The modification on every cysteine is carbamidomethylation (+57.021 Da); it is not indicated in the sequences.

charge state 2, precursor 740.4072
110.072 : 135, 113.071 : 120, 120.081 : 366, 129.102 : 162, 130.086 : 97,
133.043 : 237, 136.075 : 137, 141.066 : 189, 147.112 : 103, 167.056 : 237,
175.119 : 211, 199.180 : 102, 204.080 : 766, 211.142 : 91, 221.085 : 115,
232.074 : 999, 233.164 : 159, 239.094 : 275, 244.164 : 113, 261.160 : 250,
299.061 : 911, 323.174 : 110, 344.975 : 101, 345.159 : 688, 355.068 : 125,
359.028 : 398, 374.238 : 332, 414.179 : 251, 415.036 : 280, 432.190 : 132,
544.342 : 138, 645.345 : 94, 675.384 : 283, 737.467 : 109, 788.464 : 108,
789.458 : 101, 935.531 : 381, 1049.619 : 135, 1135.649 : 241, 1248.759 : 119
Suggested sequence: CALSLFLMAVNIK (confidence 0.99)
Monoisotopic mass: 1478.7989 Da; Mass error: +0.6 ppm; Matched intensity: 59%; Bond coverage: 9 of 12; Organism: Homo sapiens; Observed mass: 1478.800 Da
Annotated peaks: 120.081 immonium F, 129.102 y1-H2O, 130.086 y1-NH3, 133.043 a1, 147.112 y1, 204.080 a2, 232.074 b2, 233.164 internal LF-CO, 261.160 internal LF, 345.159 b3, 374.238 y3, 414.179 b4-H2O, 432.190 b4, 544.342 y5, 675.384 y6, 788.464 y7, 789.458 y7 M+1, 935.531 y8, 1135.649 y10

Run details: The sample was prepared from Homo sapiens. For these measurements the instrument was Q Exactive.